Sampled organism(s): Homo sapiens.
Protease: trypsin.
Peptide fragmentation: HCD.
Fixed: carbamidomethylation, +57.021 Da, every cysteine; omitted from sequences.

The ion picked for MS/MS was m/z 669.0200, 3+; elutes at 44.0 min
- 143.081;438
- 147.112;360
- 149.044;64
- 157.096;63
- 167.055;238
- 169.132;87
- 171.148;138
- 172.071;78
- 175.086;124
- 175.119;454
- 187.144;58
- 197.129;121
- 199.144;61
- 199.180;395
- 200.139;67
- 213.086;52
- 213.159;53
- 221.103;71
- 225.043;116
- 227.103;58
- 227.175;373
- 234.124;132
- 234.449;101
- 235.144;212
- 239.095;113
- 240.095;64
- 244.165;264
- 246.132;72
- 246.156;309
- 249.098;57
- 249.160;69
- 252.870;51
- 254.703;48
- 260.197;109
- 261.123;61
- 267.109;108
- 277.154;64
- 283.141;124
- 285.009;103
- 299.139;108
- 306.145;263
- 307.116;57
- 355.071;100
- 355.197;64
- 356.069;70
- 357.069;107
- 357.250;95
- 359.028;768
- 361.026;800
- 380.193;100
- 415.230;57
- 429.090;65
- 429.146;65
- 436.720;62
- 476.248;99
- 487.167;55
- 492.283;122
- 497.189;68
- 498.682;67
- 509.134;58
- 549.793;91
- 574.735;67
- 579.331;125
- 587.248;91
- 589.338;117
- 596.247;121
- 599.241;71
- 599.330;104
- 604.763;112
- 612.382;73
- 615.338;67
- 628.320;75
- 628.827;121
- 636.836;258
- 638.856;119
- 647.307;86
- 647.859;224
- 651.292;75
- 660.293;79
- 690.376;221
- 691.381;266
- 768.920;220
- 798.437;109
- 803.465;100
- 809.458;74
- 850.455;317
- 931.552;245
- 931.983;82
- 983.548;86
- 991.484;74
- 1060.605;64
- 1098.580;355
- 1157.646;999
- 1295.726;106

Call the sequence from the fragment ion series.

The precursor sits at m/z 669.0200 with charge 3+, so the neutral mass is 2004.038 Da.

From the C-terminus, the y series, with water plus one proton (19.018) as its origin:
y1 175.119: +156.101 = R
y2 246.156: +71.037 = A
y4 476.248: +230.092 = possibly E + T, or M + V (order not shown)
y5 589.338: +113.090 = L/I
y6 690.376: +101.038 = T
y7 803.465: +113.089 = L/I
y8 931.552: +128.087 = K
y9 1060.605: +129.053 = E
y10 1157.646: +97.041 = P
Taking the last y ion from MH+ leaves 847.40 = a gap that this step does not resolve

Start at 1.007 (a proton) and follow the b series from the N-terminus:
b? 143.081: +142.074 = perhaps A + A
b? 306.145: +163.064 = Y

Between the cleavages of b 306.145 and y 1157.646, by the precursor mass: 542.26 = a gap that this step does not resolve

These singly charged ions give only part of the sequence: [142.074 Da]Y[542.26 Da]PEKLTL[230.092 Da]AR. I and L are not distinguished.

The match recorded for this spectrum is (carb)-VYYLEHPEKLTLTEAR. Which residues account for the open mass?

Gap 142.074 -> (carb)-V (142.074)
Gap 542.26 -> YLEH (542.249)
Gap 230.092 -> TE (230.090)
Its calculated mass is 2004.032 Da, and the precursor gives 2004.038.

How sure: very high
Labelled peaks:
- y1, 175.119
- y2, 246.156
- y4, 476.248
- y5, 589.338
- y6, 690.376
- y7, 803.465
- y8, 931.552
- y9, 1060.605
- y10, 1157.646
- y10(2+), 579.331
- y11(2+), 647.859
- y13(2+), 768.920
- y14(2+), 850.455
- y15(2+), 931.983
- b1, 143.081
- b2, 306.145
- y11-H2O(2+), 638.856
- int(PEK), 355.197
- int(LEH), 380.193